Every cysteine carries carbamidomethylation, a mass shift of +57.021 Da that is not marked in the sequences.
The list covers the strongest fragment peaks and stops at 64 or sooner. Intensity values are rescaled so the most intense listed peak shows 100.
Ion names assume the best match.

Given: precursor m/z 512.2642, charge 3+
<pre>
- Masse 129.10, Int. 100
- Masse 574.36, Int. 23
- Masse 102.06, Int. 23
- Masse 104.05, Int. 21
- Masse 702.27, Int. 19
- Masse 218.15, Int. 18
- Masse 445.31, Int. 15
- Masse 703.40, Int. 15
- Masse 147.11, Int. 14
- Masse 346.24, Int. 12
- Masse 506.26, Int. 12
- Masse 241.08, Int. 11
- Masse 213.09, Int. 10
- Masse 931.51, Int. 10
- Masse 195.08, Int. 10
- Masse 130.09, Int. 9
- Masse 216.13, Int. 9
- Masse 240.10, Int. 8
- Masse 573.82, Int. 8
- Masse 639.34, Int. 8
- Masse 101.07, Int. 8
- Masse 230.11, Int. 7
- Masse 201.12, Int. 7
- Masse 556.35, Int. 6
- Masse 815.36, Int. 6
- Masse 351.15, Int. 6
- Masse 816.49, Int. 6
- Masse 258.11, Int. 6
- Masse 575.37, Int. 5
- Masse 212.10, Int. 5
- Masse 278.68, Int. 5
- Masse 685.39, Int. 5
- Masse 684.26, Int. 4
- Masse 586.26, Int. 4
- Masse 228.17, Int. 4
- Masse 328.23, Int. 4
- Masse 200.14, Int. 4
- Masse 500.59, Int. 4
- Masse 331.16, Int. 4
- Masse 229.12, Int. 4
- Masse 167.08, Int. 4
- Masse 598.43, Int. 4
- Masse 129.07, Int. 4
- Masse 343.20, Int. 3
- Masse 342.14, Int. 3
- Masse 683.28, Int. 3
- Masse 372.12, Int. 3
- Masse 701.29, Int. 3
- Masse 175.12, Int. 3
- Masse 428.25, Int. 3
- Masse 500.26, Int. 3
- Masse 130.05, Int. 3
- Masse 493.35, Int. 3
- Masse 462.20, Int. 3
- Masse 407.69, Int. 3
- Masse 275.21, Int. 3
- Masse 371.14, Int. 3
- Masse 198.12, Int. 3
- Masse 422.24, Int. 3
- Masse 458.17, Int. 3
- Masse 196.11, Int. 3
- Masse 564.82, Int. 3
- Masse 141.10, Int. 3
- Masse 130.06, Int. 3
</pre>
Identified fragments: 147.11: y1; 218.15: y2; 346.24: y3; 445.31: y4; 574.36: y5; 703.40: y6; 931.51: y8; 573.82: y10^2; 639.34: y11^2; 258.11: b2; 129.10: y1-H2O; 130.09: y1-NH3; 200.14: y2-H2O; 201.12: y2-NH3; 328.23: y3-H2O; 556.35: y5-H2O; 278.68: y5-H2O^2; 685.39: y6-H2O; 343.20: y6-H2O^2; 564.82: y10-H2O^2; 240.10: b2-H2O; 241.08: b2-NH3; 371.14: b3-H2O; 372.12: b3-NH3; 458.17: b4-H2O; 701.29: b6-H2O; 702.27: b6-NH3; 351.15: b6-H2O^2; 815.36: b7-NH3; 407.69: b7-H2O^2; 101.07: a1; 230.11: a2; 506.26: prec-H2O^3; 198.12: internal SK-H2O; 216.13: internal SK; 228.17: internal VK; 229.12: internal DL; 331.16: internal SKD; 428.25: internal EVKA; 462.20: internal MSKD; 102.06: E immonium; 104.05: M immonium
Possible identities:
- QEMSKDLEEVKAK (0.99)
Chemical formula: C64H111N17O24S | Monoisotopic mass: 1533.7709 Da | Precursor error: -0.1 ppm | Share of listed intensity explained: 83% | Bonds covered: 9 of 12 | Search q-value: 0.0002 | Protein: Apolipoprotein A-I (APOA1, P02647) | Location: 108-120 | Species: Homo sapiens

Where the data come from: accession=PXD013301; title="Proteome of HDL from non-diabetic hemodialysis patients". Biological source: Homo sapiens. The study characterises the protein composition of HDL particles isolated from plasma of non-diabetic hemodialysis patients and compares it with HDL from healthy potential kidney donors. Label-free quantification identifies HDL proteins that are more or less abundant in hemodialysis patients. Conditions of this sample: material: HDL from plasma; clinical group: healthy control (potential kidney donor). Enzyme: trypsin. Source instrument: Q Exactive.